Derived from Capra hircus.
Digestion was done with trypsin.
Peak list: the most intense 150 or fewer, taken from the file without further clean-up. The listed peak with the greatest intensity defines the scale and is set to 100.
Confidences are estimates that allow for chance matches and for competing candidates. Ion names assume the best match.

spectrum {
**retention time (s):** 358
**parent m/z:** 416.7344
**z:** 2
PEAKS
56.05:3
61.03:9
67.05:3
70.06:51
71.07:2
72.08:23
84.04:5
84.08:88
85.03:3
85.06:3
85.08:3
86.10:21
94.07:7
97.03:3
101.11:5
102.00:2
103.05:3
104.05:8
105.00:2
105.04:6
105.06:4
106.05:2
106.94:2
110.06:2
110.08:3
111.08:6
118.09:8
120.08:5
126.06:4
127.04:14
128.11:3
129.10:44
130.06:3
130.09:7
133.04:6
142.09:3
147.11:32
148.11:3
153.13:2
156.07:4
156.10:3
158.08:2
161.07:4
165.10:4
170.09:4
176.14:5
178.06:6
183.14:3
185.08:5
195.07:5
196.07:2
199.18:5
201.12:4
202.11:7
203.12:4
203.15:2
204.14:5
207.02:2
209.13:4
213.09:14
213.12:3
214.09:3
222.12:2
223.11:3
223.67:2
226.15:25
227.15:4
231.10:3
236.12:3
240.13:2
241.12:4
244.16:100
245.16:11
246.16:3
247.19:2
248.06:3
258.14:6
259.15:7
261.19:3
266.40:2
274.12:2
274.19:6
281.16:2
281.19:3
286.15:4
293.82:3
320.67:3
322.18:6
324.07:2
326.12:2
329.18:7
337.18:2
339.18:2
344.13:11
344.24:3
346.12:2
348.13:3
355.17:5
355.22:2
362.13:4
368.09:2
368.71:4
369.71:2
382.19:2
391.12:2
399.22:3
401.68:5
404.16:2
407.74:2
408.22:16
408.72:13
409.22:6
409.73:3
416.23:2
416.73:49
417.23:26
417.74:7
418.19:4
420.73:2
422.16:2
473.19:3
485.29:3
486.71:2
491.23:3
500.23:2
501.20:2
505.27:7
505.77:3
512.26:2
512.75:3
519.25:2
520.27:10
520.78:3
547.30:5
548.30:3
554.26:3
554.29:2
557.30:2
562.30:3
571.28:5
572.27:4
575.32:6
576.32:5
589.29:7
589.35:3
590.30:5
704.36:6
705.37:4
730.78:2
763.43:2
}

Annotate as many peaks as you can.
y1 +K 147.11
y2 +P 244.16
y5 +TMV 575.32
y6 +E 704.36
b2 +KE 258.14
b5 +TMV 589.29
y1-H2O 129.10
y1-NH3 130.09
y2-H2O 226.15
y5-H2O 557.30
b2-H2O 240.13
b2-NH3 241.12
b5-H2O 571.28
b5-NH3 572.27
a1 101.11
precursor-NH3++ 408.22
precursor++ 416.73
imm P 70.06
imm V 72.08
imm E-H2O 84.04
imm K-NH3 84.08
imm M 104.05
imm K-NH3 isotope 85.08
precursor++ isotope 417.23
precursor++ 2nd isotope 417.74
y6 isotope 705.37

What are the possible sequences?
KETMVPK (85%)

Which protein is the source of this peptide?
Beta-casein (CSN2, P33048), residues 114 to 120; the same sequence is also encoded elsewhere (other genes: 13).

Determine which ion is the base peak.
The ion y2 gives the peak at m/z 244.16; it corresponds to the last 2 residues (PK), charge 1+.

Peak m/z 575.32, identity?
mz=575.32; ion=y5; description=the last 5 residues (TMVPK), charge 1+